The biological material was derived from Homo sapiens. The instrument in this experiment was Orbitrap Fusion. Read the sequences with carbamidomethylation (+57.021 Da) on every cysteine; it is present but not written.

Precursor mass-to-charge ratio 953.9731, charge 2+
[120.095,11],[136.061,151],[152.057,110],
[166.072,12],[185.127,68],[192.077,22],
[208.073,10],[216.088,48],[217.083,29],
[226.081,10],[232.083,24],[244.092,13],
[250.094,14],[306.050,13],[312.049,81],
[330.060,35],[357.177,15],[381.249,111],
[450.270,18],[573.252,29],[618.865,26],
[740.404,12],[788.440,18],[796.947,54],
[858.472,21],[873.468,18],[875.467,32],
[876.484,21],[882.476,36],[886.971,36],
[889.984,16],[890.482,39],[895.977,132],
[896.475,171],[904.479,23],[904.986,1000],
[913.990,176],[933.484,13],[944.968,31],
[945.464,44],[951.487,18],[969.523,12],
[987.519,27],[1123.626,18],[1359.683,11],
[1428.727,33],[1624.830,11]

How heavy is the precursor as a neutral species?
Neutral mass = 2 × (m/z − 1.00728) = 1905.932 Da.

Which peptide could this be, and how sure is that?
SELNEIK[+8.0142]ENQR[+10.0083]S[+79.9663]PVR[+10.0083] 99%

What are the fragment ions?
y1 at 185.127 | b2 at 217.083 | internal-NE-H2O at 226.081 | internal-NE at 244.092 | internal-ELN at 357.177 | y3 at 381.249 | y4-H3PO4 at 450.270 | b5 at 573.252 | y10-H3PO4++ at 618.865 | y12-H3PO4++ at 740.404 | y13-H3PO4++ at 796.947 | parent-H3PO4++ at 904.986 | b8-H2O at 933.484 | parent-H2O++ at 944.968 | parent-NH3++ at 945.464 | b8 at 951.487 | y8-H3PO4 at 987.519 | y9-H3PO4 at 1123.626 | b12-H3PO4 at 1428.727 | b14-H3PO4 at 1624.830